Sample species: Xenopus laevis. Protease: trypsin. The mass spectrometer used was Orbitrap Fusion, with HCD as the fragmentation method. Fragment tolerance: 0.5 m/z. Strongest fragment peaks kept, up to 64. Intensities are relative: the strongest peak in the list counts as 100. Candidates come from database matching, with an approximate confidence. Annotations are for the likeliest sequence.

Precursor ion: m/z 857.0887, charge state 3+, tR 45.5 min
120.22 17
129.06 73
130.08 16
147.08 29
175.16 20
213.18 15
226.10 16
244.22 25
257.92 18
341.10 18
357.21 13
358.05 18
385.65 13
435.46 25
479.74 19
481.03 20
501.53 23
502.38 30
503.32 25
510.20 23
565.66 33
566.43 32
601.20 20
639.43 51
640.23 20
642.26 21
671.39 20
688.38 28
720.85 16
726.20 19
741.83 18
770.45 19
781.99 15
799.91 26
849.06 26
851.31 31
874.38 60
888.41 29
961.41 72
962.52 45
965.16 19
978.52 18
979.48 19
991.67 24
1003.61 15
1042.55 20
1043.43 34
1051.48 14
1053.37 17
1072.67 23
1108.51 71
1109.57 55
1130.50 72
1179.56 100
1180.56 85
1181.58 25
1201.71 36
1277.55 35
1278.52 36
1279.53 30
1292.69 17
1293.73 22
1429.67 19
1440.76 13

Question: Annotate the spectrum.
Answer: y1 +K = 147.08, y4 +SLR = 503.32, y6 +GQ = 688.38, y8 +GE = 874.38, y9 +S = 961.41, y10 +F = 1108.51, y11 +A = 1179.56, y12 +I = 1292.69, y13(2+) +F = 720.85, y19(2+) = 1042.55, b3 +KVE = 357.21, b5 +ED = 601.20, b8 +DTA = 888.41, b10 +NQ = 1130.50, b10(2+) = 565.66, b11 +F = 1277.55, b11(2+) = 639.43, y1-H2O = 129.06, y6-NH3 = 671.39, precursor-H2O(3+) = 851.31, y9 isotope = 962.52, y10 isotope = 1109.57, y11 isotope = 1180.56

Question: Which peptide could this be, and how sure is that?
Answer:
1. KVEEDDTANQFIAFSGEGQSLRK (almost certain)

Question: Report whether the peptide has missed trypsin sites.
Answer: 2 skipped, after K1 and R22.

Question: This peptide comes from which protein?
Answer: Ubiquitin recognition factor in ER-associated degradation protein 1 (ufd1.L, Q6INJ6), residues 280 to 302.

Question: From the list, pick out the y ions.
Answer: y1, y4, y6, y8, y9, y10, y11, y12, y13 and y19.

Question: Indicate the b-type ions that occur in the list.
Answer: b3, b5, b8, b10 and b11.